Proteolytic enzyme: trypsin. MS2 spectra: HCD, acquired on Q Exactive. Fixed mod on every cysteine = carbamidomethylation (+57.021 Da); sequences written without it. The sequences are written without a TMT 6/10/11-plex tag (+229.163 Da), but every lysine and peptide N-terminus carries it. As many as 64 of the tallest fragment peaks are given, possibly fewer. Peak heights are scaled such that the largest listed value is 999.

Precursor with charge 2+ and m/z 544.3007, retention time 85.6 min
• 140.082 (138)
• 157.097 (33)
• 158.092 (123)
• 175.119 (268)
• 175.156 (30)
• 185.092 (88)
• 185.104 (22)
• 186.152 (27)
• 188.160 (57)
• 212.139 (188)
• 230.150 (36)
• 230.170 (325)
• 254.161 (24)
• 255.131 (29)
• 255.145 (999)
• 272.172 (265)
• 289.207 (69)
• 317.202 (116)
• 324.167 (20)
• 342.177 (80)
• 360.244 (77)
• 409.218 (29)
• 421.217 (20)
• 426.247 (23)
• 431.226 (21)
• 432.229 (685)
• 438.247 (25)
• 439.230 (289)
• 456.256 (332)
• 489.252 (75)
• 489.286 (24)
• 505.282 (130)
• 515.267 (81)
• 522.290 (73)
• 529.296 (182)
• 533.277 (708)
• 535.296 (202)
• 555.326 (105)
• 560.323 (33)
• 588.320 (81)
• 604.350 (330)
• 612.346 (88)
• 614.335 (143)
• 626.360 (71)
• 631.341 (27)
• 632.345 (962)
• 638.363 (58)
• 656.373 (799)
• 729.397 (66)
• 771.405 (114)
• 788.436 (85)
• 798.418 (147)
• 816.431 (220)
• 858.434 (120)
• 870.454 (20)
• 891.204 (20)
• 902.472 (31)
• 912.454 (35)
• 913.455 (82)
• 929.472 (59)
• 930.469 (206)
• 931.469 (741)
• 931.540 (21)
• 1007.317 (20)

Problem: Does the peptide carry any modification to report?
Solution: No, nothing to report.

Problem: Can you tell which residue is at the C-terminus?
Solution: Arginine [R].

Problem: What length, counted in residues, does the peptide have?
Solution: 8 residues.

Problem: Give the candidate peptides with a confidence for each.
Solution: SDTVPSPR (0.99)

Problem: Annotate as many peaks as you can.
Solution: 255.145 -> y2-NH3+, 632.345 -> b4+, 656.373 -> y6+, 533.277 -> b3+, 432.229 -> b2+, 456.256 -> y4+, 604.350 -> a4+, 230.170 -> whole tag, 439.230 -> y4-NH3+, 175.119 -> y1+, 272.172 -> y2+, 816.431 -> b6+, 535.296 -> p-H2O++, 798.418 -> b6-H2O+, 614.335 -> b4-H2O+, 505.282 -> a3+, 158.092 -> y1-NH3+, 317.202 -> b1+, 771.405 -> y7+, 555.326 -> y5+, 185.092 -> int(PS), 788.436 -> a6+, 515.267 -> b3-H2O+, 342.177 -> y3-NH3+, 289.207 -> a1+, 729.397 -> b5+, 638.363 -> y6-H2O+, 157.097 -> int(PS-CO), 438.247 -> y4-H2O+, 254.161 -> y2-H2O+

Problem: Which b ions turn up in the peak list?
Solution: b1, b2, b3, b4, b5 and b6.

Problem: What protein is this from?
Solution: Fibronectin (FN1, P02751), residues 904 to 911.